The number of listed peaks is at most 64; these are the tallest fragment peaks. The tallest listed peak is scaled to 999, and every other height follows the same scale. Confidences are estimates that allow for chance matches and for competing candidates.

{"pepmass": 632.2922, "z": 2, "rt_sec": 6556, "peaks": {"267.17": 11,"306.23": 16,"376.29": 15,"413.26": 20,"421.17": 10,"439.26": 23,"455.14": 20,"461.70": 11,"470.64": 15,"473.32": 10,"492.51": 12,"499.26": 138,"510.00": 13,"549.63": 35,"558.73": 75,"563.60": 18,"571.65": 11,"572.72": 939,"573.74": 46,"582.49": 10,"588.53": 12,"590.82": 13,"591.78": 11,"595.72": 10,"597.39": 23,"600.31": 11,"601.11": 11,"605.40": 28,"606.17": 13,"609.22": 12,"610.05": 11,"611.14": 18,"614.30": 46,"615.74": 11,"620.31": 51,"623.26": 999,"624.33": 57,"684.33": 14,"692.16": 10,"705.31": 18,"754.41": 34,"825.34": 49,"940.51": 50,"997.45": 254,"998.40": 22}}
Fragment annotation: {"y4": 439.26, "b3-18": 605.40, "b4": 754.41, "b5": 825.34, "b6": 940.51, "b7": 997.45, "b7 M+1": 998.40}
Putative peptide: [+229.1629]-TYEMADGFT (prob. 99%)
Modified residues: a TMT 6/10/11-plex tag on the N-terminus
Calculated monoisotopic mass: 1262.5692 Da
Mass error: +0.5 ppm
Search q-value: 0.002
Organism: Paratrimastix pyriformis
Measured neutral mass: 1262.570 Da
Cleavage: one end was not made by the enzyme
Order taken from the database: T1-M4, F8-T9

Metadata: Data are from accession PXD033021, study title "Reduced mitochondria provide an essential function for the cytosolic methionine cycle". Material from Paratrimastix pyriformis was analysed. Recorded for this sample: material: cells; tmt channels: differential centrifugation subcellular fractions (LOPIT). Digestion of the proteins employed trypsin. Spectra from Orbitrap Fusion, fragmentation method CID. The fragment scans are low resolution (about ±0.5 m/z).